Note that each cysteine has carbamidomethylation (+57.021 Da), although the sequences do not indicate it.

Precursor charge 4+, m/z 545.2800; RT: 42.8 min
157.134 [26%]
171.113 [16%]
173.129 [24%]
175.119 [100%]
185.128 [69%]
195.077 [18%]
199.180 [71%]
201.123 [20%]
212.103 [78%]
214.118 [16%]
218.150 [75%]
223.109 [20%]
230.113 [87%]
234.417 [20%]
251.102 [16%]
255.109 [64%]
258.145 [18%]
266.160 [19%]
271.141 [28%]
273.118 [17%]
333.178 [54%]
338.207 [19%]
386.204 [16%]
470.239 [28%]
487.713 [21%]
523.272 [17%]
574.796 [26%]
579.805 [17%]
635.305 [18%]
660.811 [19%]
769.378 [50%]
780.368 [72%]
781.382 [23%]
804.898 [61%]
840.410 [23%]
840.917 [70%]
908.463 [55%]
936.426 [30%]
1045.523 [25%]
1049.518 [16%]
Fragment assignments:
* 218.150 = y2
* 333.178 = y3
* 470.239 = y4
* 780.368 = y6
* 908.463 = y7
* 1045.523 = y8
* 523.272 = y8(2+)
* 579.805 = y9(2+)
* 769.378 = y12(2+)
* 804.898 = y13(2+)
* 840.410 = y14(2+)
* 273.118 = b2
* 386.204 = b3
* 201.123 = y2-17
* 255.109 = b2-18
* 157.134 = internal-LA-28
* 185.128 = internal-LA
* 212.103 = internal-AAS-18
* 223.109 = internal-SY-28
* 230.113 = internal-AAS
* 251.102 = internal-SY
* 266.160 = internal-HK
Candidates, best first:
#1 [Carbamyl]-TQILAASYELHKFYHDAK (very strong, 99%)
Modifications: carbamylation on the N-terminus; Molecular formula: C100H148N26O29; Precursor mass error: +0.2 ppm; Explained intensity: 62%; Bonds covered: 12 of 17; Species: Homo sapiens; Precursor neutral mass: 2177.091 Da

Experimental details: The sample is from Homo sapiens. Pilot study comparing proteomics quantification strategies (label-free, tandem mass tag labelling and data-independent acquisition) on lung squamous cell carcinomas and adjacent lung tissues. This dataset is the label-free arm: four tumour and four adjacent non-tumour tissue samples, each split into 12 basic reversed-phase fractions and injected in duplicate. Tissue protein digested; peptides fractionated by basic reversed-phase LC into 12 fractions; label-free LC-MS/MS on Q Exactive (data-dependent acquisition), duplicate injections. The enzyme used for digestion was trypsin. Peptide fragmentation: HCD.